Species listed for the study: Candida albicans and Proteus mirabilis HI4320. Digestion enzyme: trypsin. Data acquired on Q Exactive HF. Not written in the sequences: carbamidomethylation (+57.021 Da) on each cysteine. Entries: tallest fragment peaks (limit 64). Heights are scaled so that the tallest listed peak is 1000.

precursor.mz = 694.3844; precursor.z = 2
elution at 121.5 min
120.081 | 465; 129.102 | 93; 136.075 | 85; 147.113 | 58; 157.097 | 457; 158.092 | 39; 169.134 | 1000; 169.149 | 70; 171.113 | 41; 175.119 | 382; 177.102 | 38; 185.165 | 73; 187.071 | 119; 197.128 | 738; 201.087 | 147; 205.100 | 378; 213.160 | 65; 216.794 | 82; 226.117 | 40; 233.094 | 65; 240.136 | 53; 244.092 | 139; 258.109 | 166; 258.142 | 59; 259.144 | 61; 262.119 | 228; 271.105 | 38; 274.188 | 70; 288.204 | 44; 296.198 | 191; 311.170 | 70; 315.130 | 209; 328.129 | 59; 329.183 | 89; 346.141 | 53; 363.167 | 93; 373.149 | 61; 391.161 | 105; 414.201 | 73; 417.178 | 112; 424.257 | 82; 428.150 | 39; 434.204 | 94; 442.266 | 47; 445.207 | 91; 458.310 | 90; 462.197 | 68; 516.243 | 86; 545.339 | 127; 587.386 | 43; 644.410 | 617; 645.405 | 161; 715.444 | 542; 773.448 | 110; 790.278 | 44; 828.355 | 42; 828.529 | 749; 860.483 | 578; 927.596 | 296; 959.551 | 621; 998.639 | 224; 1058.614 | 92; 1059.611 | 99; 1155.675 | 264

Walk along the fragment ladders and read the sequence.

The precursor ion (m/z 694.3844, charge 2+) has a neutral mass of 1386.754 Da.

y ions, from the C-terminus, starting at water plus a proton (19.018):
y1 175.119: +156.101 = R
y2 288.204: +113.085 = L/I
y4 458.310: +170.106 = maybe A + V, or G + L/I; order not shown
y5 545.339: +87.029 = S
y6 644.410: +99.071 = V
y7 773.448: +129.038 = E
y8 860.483: +87.035 = S
y9 959.551: +99.068 = V
y10 1058.614: +99.063 = V
y11 1155.675: +97.061 = P
How far from the last y ion to MH+? 232.09 = maybe M + T; order not shown

Sequence with mass gaps: [232.09 Da]PVVSEVS[170.106 Da]LR. L stands for leucine or isoleucine, which have the same mass.

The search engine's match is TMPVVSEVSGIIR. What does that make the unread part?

Gap 232.09 -> TM (232.088)
Gap 170.106 -> GI (170.106)
Whole peptide: calculated 1386.754 Da, measured 1386.754.

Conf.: 0.99
Ions assigned:
ion	m/z
y1	175.12
y2	288.20
y4	458.31
y5	545.34
y6	644.41
y7	773.45
y8	860.48
y9	959.55
y10	1058.61
y11	1155.68
b2	233.09
y1-NH3	158.09
a2	205.10
internal PVV	296.20
y10 M+1	1059.61